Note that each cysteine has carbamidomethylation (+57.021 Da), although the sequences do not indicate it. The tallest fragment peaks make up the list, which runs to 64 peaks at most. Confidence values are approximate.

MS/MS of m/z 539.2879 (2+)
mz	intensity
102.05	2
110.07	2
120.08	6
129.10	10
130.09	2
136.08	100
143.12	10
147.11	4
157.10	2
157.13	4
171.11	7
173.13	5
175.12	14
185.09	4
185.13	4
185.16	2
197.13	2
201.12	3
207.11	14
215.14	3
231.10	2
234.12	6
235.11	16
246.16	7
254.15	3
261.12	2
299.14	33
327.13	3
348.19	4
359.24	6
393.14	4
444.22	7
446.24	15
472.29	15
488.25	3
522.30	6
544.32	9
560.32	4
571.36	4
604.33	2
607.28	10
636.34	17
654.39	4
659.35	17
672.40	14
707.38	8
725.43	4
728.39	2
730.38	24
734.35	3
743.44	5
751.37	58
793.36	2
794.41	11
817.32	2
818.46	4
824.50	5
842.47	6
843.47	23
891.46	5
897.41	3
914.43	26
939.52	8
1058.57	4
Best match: YALADAQVAR, near certain
PTMs: none | Molecular formula: C47H76N14O15 | Error: -0.2 ppm | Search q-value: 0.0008 | Precursor neutral mass: 1076.561 Da | Residues the ladder does not order: Y1-A2, A6-V8
Identified fragments: imm(Y) at 136.08, y1 at 175.12, a2 at 207.11, b2 at 235.11, y2 at 246.16, b3 at 348.19, y5 at 544.32, y6 at 659.35, y7 at 730.38, y8 at 843.47

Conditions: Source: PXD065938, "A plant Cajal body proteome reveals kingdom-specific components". This sample is of Nicotiana benthamiana origin. Recorded for this sample: material: leaf nuclear fractions and isolated Cajal bodies; extract: fluorescence-activated sorted nuclei and particles, crosslink reversed; method: label-free, Orbitrap Exploris 480, top20 HCD; pooled peak list. Digestion: trypsin. Note that fragments of known charge are reported as if singly charged.